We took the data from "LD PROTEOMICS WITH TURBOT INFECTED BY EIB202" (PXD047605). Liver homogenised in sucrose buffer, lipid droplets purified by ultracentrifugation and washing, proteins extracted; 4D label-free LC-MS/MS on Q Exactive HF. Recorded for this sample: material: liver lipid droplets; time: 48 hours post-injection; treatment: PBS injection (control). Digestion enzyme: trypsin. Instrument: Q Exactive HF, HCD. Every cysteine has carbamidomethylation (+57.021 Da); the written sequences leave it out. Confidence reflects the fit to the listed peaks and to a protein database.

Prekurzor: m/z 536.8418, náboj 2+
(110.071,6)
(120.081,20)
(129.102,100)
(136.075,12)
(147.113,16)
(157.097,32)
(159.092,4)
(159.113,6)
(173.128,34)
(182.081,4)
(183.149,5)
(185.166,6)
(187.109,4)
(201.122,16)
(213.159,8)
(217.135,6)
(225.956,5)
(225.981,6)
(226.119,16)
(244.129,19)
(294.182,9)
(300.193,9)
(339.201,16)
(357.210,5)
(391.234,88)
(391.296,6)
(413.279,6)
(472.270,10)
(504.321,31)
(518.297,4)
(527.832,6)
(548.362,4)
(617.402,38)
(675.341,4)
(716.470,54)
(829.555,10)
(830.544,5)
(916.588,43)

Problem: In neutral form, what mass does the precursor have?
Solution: With 1.00728 as the proton mass, (m/z − 1.00728) × 2 = 1071.669 Da.

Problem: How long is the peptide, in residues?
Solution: It has 10 residues.

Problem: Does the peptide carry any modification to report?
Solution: No modification to report.

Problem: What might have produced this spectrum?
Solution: GVSLVLLPFK
Confidence: 99%

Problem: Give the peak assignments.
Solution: 129.102 a2; 391.234 y3; 716.470 y6; 916.588 y8; 617.402 y5; 173.128 int(SL-CO); 157.097 b2; 504.321 y4; 120.081 Imm-F; 244.129 b3; 201.122 int(SL); 147.113 y1; 339.201 b4-H2O; 226.119 b3-H2O; 829.555 y7; 300.193 int(VSL); 294.182 y2; 213.159 int(LV); 413.279 int(SLVL); 159.113 int(VS-CO); 185.166 int(LV-CO); 527.832 p-H2O²⁺; 357.210 b4; 187.109 int(VS)

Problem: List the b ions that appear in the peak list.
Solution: b2, b3 and b4.

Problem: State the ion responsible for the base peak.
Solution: The signal at m/z 129.102 is annotated a2: the first 2 residues (GV), charge 1+, minus CO.